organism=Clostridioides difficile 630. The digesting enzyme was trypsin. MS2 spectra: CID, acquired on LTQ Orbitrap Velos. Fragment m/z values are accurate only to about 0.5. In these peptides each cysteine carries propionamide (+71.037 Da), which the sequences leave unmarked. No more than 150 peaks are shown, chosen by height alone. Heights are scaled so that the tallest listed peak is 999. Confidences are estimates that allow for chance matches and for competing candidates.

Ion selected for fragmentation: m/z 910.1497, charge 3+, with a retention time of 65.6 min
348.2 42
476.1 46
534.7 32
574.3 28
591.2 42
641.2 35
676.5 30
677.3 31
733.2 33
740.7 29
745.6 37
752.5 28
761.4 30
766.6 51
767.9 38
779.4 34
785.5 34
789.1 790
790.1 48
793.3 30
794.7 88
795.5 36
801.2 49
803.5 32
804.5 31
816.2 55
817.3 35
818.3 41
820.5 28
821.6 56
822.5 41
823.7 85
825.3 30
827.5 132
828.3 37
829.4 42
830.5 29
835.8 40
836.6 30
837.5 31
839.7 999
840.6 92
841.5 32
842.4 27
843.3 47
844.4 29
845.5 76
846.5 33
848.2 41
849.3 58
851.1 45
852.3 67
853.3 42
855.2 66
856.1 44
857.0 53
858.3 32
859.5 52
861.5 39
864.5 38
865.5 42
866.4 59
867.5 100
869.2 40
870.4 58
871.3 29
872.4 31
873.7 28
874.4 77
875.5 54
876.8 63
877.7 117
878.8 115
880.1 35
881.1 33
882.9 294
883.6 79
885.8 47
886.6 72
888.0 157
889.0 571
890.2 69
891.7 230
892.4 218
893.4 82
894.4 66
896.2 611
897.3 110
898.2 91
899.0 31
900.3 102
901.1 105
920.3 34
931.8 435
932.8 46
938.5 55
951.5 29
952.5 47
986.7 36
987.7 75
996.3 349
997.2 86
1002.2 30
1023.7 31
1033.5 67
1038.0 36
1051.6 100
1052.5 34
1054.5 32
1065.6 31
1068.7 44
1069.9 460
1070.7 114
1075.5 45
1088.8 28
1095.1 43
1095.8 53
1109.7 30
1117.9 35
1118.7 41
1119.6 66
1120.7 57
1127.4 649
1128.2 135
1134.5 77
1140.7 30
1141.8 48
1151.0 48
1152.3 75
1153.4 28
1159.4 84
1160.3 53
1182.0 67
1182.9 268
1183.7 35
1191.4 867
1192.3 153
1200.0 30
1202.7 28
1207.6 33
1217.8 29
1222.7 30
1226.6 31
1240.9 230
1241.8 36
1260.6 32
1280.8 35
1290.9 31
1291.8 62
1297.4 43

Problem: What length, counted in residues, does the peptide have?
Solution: Residue count: 25.

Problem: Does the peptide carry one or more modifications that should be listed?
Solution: Yes: oxidation on M1 and oxidation on M6.

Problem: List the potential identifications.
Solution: {"M[Oxidation]TVQDM[Oxidation]EAITPQALVNIRPVSAAIK": "99%"}

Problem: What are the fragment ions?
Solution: 1068.7 y10; 1280.8 y12; 789.1 y15^2; 839.7 y16^2; 896.2 y17^2; 931.8 y18^2; 996.3 y19^2; 1069.9 y20^2; 1127.4 y21^2; 1191.4 y22^2; 794.7 y22^3; 1240.9 y23^2; 827.5 y23^3; 348.2 b3; 476.1 b4; 591.2 b5; 867.5 b7; 888.0 b16^2; 823.7 y8-H2O; 1051.6 b9 or y10-NH3

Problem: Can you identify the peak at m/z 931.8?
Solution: mz=931.8; ion=y18^2; description=the last 18 residues (AITPQALVNIRPVSAAIK), charge 2+

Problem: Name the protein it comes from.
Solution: DNA-directed RNA polymerase subunit beta (rpoB, Q18CF1), residues 455 to 479.

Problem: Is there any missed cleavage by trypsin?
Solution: None.

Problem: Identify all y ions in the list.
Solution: y10, y12, y15, y16, y17, y18, y19, y20, y21, y22 and y23.